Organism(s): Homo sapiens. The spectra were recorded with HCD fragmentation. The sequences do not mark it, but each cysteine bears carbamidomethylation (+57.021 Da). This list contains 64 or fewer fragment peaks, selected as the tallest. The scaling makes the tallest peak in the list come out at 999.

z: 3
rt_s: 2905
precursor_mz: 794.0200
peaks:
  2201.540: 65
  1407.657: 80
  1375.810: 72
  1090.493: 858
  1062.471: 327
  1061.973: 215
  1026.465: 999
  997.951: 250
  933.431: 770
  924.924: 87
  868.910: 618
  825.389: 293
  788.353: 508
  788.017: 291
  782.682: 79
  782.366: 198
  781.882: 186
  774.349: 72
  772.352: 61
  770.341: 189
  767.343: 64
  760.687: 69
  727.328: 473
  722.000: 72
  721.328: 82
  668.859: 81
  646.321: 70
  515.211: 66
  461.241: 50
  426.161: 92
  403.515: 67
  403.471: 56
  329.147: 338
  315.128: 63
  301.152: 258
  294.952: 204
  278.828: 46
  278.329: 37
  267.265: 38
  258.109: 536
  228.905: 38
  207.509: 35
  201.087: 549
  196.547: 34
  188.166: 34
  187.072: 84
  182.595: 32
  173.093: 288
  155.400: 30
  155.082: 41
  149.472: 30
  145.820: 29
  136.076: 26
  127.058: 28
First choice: AEGAGEESSGVDTMTHNNFWLK
Conf.: fairly high, 90%
Close rivals: none in contention
Modifications: none; Elemental formula: C101H150N28O37S; Error: -2.3 ppm; Protein: Sorting nexin-4 (SNX4, O95219); Residues: 35-56; Precursor neutral mass: 2379.038 Da; Order not shown by the fragments: G10-D12, T13-K22
Peak assignments: a2 at 173.093 | int. EG at 187.072 | b2 at 201.087 | b3 at 258.109 | a4 at 301.152 | int. EGAG at 315.128 | b4 at 329.147 | b6 at 515.211 | y10++ at 646.321 | y20+++ at 727.328 | y21+++ at 770.341 | y13++ at 781.882 | p-H2O+++ at 788.017 | p-NH3+++ at 788.353 | y14++ at 825.389 | y15++ at 868.910 | y16-NH3++ at 924.924 | y16++ at 933.431 | y17++ at 997.951 | y18++ at 1026.465 | y19++ at 1061.973 | y19++ isotope at 1062.471 | y20++ at 1090.493